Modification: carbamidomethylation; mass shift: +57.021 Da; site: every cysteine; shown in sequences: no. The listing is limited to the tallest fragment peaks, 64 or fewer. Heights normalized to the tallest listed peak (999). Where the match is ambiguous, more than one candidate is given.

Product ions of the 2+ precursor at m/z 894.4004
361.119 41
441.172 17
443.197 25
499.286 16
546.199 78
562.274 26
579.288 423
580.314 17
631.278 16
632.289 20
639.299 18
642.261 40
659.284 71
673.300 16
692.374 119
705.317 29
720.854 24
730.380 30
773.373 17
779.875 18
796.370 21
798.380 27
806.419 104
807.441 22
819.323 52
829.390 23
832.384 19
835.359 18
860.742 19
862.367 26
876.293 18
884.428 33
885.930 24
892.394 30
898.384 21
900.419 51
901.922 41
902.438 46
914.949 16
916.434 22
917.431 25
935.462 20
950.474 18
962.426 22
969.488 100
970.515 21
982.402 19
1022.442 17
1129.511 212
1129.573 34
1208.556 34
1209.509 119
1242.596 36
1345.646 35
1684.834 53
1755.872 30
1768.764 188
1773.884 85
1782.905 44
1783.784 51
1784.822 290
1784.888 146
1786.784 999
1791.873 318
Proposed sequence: CGE(+14.02)GQLCYNLPGSYR, probability 0.90
Modifications: methylation on E3
Molecular formula: C75H114N22O25S2
Precursor mass error: +5.3 ppm
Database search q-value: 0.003
Source protein: Fibulin-2 (Fbln2, P37889)
Protein's organism: Mus musculus
Measured neutral mass: 1786.786 Da
Annotation: 361.119 (b3), 546.199 (b5), 579.288 (y5), 642.261 (b6-17), 659.284 (b6), 692.374 (y6), 806.419 (y7), 819.323 (b7), 969.488 (y8), 1129.511 (y9), 1209.509 (b10), 1242.596 (y10)

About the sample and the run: Origin (species): Mus musculus. The sample: material: bone marrow myeloma cells; treatment: immunoprecipitation with anti-YBX1 antibody; extract: YBX1 immunoprecipitate, in-gel trypsin digest. Protease for the digest: trypsin. Fragment spectra were generated by CID and measured on Q Exactive HF.